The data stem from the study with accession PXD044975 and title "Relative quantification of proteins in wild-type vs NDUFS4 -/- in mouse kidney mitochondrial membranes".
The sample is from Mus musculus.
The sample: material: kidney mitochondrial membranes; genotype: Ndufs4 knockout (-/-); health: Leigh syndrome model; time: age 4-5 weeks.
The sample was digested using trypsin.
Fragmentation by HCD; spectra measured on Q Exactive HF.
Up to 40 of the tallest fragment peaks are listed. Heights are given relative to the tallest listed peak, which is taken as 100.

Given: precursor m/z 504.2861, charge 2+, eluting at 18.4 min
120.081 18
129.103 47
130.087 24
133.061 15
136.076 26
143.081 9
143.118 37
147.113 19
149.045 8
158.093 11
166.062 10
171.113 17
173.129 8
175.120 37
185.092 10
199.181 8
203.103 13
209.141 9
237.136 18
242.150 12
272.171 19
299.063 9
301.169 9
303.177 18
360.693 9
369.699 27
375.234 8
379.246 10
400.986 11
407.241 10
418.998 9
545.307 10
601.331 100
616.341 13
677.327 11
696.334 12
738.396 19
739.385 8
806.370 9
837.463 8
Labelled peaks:
a2	143.118
y1-17	158.093
b2	171.113
y1	175.120
int VH-28	209.141
int VH	237.136
y5^2	301.169
y6-18^2	360.693
y6^2	369.699
y3	375.234
a4	379.246
b4	407.241
y5	601.331
y6	738.396
y7	837.463
Ranking:
1. GIVHPELSR - 99%
Chemical formula: C44H74N14O13
Precursor error: +1.7 ppm
Bonds covered: 5 of 8
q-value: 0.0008
Protein match: Very long-chain specific acyl-CoA dehydrogenase, mitochondrial (Acadvl, P50544)
Location: 524-532
Measured neutral mass: 1006.558 Da
Termini: one end was not made by the enzyme